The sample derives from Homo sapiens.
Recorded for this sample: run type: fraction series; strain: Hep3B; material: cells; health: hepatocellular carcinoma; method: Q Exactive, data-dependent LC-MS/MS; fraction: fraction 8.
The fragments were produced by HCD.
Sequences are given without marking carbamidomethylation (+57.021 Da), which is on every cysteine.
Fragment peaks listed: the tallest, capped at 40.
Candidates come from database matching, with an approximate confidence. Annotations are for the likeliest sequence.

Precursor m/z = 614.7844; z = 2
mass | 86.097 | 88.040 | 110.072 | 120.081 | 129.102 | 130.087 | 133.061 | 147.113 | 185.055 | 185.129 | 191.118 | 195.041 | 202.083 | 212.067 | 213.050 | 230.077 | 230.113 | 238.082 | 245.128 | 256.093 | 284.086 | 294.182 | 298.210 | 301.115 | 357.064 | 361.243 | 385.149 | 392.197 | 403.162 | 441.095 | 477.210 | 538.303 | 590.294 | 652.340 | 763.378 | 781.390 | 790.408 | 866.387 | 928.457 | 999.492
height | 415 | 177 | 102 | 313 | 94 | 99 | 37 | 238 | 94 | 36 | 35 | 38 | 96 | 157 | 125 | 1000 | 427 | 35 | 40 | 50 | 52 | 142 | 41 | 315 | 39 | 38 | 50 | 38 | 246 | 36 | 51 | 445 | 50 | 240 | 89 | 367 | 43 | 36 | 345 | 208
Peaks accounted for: 147.11 (y_1 +K) | 294.18 (y_2 +F) | 538.30 (y_4 +PF) | 652.34 (y_5 +N) | 781.39 (y_6 +E) | 928.46 (y_7 +F) | 999.49 (y_8 +A) | 230.08 (b_2 +DN) | 301.12 (b_3 +A) | 129.10 (y_1-H2O) | 130.09 (y_1-NH3) | 763.38 (y_6-H2O) | 212.07 (b_2-H2O) | 213.05 (b_2-NH3) | 284.09 (b_3-NH3) | 88.04 (a_1) | 202.08 (a_2) | 245.13 (int. PF) | 392.20 (int. PFF) | 120.08 (Imm-F)
Match: DNAFENPFFK (confidence 99%)
Modifications: none; Formula: C58H77N13O17; Theoretical neutral mass: 1227.5560 Da; Error: -1.5 ppm; Share of listed intensity explained: 71%; Protein: Disabled homolog 2 (DAB2, P98082); Protein positions: 731-740; Organism: Homo sapiens; Residues the ladder does not order: D1-N2, P7-F8